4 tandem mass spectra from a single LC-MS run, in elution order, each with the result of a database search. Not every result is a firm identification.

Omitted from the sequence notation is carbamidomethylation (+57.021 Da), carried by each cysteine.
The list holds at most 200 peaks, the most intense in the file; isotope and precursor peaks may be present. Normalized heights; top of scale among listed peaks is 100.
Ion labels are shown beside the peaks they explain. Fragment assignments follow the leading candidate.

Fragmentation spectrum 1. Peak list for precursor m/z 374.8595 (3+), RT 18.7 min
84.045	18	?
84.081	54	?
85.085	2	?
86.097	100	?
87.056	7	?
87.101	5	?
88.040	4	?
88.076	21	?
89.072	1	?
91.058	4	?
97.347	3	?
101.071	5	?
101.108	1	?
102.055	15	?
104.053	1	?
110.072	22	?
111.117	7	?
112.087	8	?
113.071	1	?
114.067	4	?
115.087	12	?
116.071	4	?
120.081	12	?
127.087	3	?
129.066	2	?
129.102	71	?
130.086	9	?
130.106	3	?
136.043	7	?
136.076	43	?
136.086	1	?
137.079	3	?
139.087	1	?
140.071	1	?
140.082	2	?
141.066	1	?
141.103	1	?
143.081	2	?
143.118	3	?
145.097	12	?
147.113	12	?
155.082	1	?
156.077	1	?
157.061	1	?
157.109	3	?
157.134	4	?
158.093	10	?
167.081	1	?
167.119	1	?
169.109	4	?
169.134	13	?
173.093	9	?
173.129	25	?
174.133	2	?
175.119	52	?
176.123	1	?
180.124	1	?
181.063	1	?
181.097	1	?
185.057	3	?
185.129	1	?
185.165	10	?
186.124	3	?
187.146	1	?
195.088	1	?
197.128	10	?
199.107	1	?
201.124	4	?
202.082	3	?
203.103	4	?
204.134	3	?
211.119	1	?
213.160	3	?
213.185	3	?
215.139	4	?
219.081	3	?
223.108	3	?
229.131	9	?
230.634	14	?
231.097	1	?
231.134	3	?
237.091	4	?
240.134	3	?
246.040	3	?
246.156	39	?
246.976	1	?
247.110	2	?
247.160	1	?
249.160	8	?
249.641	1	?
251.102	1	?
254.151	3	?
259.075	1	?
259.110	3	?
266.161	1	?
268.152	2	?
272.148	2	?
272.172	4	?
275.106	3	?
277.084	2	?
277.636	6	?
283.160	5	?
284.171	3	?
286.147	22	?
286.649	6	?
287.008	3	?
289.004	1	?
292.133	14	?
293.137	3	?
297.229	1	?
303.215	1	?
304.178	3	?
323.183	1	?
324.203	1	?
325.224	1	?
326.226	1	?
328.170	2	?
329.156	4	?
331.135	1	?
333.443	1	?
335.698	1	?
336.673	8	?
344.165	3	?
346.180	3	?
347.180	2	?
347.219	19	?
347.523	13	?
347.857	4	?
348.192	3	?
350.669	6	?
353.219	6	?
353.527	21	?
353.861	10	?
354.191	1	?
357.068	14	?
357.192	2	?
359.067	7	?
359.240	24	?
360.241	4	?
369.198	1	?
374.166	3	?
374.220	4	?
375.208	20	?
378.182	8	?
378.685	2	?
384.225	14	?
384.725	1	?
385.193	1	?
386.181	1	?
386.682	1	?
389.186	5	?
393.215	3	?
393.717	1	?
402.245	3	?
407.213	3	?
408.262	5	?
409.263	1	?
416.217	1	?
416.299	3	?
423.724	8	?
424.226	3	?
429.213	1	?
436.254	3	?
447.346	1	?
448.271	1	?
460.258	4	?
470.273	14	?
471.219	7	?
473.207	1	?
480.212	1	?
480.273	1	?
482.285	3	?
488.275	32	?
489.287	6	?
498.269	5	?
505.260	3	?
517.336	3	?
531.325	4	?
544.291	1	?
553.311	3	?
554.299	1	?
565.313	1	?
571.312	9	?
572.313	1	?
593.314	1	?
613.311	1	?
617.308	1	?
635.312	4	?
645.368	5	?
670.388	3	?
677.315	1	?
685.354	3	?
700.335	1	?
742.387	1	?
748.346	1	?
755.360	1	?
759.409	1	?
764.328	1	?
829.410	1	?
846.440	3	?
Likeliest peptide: unknown

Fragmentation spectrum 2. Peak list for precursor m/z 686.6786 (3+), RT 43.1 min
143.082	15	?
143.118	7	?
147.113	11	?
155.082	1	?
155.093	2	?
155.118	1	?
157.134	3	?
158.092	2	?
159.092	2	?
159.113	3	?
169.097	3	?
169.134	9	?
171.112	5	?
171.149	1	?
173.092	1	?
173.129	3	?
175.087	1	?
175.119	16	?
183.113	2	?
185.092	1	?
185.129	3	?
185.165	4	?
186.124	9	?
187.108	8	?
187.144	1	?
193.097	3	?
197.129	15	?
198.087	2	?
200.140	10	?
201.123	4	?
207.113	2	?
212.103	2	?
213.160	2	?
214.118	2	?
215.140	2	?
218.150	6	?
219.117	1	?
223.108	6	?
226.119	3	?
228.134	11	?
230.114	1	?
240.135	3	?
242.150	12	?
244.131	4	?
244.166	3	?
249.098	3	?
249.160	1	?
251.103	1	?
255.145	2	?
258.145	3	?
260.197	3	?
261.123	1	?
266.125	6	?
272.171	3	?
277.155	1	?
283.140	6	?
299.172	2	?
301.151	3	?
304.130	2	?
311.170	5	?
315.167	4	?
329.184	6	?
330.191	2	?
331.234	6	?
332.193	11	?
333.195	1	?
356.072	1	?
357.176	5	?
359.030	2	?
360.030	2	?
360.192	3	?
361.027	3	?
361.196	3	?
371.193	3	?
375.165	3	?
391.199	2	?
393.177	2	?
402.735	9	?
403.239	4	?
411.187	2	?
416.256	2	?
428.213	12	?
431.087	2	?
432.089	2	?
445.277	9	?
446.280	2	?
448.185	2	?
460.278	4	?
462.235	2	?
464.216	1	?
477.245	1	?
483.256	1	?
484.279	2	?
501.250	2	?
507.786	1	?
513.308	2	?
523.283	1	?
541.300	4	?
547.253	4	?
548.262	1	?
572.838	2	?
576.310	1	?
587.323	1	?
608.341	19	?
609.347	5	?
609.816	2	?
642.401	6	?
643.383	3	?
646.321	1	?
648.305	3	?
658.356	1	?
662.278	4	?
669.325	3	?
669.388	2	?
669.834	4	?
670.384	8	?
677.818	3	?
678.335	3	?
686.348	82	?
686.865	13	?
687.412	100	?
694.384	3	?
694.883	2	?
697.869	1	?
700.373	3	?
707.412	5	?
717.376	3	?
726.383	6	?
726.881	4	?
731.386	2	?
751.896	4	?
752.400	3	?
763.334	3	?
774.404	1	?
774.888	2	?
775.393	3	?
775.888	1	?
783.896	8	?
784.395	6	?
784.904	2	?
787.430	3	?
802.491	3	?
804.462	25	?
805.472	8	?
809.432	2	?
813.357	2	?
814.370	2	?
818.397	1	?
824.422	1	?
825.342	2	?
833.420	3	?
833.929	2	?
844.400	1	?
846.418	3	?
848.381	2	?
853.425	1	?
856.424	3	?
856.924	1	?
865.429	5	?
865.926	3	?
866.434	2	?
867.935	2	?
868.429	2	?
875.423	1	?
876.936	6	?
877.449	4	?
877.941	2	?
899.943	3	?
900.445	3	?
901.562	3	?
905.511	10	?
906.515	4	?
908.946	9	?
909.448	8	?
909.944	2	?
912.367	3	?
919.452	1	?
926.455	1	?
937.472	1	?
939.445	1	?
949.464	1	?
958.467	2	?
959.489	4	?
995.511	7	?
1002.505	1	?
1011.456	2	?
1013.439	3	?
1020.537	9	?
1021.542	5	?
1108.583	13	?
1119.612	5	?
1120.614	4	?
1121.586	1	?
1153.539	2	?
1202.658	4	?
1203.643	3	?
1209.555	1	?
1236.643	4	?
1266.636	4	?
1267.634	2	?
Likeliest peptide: no peptide assigned

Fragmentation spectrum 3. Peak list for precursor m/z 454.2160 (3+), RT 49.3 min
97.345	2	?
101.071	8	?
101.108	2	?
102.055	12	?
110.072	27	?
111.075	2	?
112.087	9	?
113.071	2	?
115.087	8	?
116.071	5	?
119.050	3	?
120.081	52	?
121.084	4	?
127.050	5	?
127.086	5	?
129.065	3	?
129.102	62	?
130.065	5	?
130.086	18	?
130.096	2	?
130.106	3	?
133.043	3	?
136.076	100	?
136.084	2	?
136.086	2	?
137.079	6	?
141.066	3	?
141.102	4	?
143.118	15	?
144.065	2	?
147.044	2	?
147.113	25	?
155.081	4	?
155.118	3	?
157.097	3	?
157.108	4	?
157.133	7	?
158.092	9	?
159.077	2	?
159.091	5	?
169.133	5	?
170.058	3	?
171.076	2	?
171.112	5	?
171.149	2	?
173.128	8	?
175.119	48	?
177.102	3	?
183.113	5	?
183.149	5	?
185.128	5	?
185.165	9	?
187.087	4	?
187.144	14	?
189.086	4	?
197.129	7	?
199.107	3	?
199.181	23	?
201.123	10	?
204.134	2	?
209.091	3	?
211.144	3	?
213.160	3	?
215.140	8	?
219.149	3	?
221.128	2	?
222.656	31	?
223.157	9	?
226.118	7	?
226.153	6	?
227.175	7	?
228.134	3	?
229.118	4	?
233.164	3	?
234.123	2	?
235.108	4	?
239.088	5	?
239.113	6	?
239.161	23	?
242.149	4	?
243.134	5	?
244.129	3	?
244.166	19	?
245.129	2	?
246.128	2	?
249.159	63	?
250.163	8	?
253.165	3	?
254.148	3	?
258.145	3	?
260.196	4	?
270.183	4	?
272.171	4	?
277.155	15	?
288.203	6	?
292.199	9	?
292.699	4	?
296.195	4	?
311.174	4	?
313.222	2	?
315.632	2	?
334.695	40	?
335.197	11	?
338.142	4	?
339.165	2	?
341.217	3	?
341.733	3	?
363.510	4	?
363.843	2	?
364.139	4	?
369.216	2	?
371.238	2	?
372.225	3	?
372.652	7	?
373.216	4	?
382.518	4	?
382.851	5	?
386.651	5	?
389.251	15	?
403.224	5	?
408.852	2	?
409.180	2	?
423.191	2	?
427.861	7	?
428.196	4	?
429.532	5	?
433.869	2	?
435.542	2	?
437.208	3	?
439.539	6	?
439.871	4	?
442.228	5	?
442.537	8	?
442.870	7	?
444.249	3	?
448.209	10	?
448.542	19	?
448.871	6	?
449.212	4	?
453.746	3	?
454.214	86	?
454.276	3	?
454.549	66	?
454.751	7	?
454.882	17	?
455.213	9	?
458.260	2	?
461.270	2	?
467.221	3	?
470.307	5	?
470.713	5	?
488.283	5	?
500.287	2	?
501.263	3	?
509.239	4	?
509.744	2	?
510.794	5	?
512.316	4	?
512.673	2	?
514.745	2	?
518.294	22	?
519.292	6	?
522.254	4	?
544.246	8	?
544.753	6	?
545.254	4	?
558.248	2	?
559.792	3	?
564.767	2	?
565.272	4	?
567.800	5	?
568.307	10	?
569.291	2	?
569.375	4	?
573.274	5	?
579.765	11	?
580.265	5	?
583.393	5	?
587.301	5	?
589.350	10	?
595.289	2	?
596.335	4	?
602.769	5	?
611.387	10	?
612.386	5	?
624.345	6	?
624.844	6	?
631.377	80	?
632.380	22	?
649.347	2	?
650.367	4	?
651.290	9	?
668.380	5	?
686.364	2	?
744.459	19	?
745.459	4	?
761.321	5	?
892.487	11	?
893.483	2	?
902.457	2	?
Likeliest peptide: not identified

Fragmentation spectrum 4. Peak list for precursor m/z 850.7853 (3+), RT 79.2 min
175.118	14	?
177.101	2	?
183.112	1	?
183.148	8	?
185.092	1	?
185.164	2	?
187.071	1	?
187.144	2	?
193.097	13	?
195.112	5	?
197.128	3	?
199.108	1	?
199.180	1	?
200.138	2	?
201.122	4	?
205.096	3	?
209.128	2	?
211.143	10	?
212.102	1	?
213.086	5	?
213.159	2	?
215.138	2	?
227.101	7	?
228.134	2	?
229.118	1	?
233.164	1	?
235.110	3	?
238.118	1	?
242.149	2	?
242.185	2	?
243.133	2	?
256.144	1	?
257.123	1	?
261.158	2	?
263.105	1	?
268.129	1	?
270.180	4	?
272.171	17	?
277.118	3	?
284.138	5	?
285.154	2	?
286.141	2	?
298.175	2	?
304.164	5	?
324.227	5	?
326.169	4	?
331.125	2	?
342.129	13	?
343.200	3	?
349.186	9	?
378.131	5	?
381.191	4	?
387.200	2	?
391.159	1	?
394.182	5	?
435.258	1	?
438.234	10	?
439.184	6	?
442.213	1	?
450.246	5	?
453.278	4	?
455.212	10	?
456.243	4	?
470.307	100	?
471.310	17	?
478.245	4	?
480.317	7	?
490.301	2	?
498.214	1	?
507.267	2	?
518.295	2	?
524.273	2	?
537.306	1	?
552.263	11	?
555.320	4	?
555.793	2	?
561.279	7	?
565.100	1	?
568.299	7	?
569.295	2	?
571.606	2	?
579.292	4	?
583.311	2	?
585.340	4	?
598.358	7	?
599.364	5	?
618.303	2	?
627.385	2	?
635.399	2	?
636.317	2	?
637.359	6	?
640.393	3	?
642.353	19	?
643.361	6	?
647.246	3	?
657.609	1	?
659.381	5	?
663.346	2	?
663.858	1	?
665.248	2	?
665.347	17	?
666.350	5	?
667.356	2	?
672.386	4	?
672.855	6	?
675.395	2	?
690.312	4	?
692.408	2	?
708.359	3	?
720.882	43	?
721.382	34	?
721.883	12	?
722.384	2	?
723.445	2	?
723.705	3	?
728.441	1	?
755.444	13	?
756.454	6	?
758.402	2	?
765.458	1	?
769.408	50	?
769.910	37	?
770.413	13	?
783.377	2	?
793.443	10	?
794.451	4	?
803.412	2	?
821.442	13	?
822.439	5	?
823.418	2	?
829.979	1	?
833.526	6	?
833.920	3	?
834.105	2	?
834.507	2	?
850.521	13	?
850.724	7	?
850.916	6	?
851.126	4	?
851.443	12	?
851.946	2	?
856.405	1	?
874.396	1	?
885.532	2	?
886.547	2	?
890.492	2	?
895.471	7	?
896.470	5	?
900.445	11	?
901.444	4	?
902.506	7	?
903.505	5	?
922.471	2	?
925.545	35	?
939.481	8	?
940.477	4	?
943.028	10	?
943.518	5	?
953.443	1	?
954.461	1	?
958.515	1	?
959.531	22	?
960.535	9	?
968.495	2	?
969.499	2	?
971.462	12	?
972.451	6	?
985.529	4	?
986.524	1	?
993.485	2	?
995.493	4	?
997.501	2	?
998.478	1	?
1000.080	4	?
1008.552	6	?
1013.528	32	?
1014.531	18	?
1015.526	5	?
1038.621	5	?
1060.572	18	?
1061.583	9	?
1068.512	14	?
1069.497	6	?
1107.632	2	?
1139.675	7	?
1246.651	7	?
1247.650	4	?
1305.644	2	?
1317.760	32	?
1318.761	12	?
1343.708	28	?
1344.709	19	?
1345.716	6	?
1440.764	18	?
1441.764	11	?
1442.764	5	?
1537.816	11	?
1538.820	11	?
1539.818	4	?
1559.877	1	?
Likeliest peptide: unknown

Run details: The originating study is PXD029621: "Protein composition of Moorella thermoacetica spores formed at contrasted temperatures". The specimen is from Moorella thermoacetica ATCC 39073. The study asks how sporulation temperature affects the structure and protein composition of Moorella thermoacetica spores. Spores were produced at the optimal (55 °C) or low-limit (45 °C) temperature, and total spore protein extracts were compared by label-free shotgun proteomics on three biological replicates per temperature. Conditions of this sample: strain: ATCC 39073; material: spores; treatment: sporulation at 55 °C; medium: meat liver agar; extract: total spore protein extract. Digest: trypsin. These are HCD spectra acquired on Exactive Plus.